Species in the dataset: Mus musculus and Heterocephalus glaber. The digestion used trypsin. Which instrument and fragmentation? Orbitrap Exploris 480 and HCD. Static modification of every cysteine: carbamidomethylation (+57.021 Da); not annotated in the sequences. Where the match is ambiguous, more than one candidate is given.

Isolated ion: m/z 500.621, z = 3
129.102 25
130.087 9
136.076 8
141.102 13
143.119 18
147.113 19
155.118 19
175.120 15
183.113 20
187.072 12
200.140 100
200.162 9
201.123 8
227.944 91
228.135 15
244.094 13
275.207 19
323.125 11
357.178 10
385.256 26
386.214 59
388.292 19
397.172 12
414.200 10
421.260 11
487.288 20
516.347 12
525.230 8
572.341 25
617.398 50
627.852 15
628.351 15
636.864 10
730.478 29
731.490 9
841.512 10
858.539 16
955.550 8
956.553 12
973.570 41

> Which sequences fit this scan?
NIEGIDQLTQLKK, near certain

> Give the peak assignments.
{"a2": 200.14, "y5": 617.40, "y8": 973.57, "y6": 730.48, "y10++": 572.34, "y1-H2O": 129.10, "y8++": 487.29, "y1": 147.11, "y2": 275.21, "y3": 388.29, "y7": 858.54, "y11-NH3++": 628.35, "b2": 228.14, "y11-H2O++": 627.85, "DQ internal": 244.09, "y8-NH3": 956.55, "EG internal": 187.07, "y4": 516.35, "b4-NH3": 397.17, "y7-NH3++": 421.26, "y11++": 636.86, "b4": 414.20, "b3": 357.18, "y7-NH3": 841.51, "y1-NH3": 130.09, "y8-H2O": 955.55}

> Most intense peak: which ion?
The peak at m/z 200.140 is a2: the first 2 residues (NI), charge 1+, minus CO.